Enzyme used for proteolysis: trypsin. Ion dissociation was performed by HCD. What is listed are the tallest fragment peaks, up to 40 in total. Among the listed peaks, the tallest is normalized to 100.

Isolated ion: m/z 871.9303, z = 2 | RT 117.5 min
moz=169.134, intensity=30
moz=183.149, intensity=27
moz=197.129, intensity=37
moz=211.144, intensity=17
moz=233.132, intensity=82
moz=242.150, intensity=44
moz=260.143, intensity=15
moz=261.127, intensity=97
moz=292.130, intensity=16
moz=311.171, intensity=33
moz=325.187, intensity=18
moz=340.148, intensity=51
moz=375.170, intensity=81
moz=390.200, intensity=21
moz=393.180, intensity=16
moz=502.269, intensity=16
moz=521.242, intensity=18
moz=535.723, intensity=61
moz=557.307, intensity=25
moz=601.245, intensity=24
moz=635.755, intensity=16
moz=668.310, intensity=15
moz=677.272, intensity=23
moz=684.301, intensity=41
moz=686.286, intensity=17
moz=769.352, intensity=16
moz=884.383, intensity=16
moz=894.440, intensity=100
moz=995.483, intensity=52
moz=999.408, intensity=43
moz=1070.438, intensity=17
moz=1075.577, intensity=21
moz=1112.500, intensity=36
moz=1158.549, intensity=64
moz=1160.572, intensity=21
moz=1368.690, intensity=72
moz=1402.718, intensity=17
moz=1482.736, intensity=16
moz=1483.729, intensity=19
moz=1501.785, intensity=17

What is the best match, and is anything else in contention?
M[+15.9949]INPIYTPIYQMDK - high, 99%

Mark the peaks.
internal-PI-CO = 183.149, b2-CH4SO = 197.129, internal-PI = 211.144, a2 = 233.132, b2 = 261.127, internal-YQ = 292.130, b3-CH4SO = 311.171, internal-INP = 325.187, b3 = 375.170, y3 = 393.180, internal-PIYQ = 502.269, y4 = 521.242, y5 = 684.301, y7 = 894.440, y8 = 995.483, y9 = 1158.549, y11 = 1368.690, y12 = 1482.736, y12 isotope = 1483.729

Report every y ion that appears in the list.
y3, y4, y5, y7, y8, y9, y11 and y12.

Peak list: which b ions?
b2 and b3.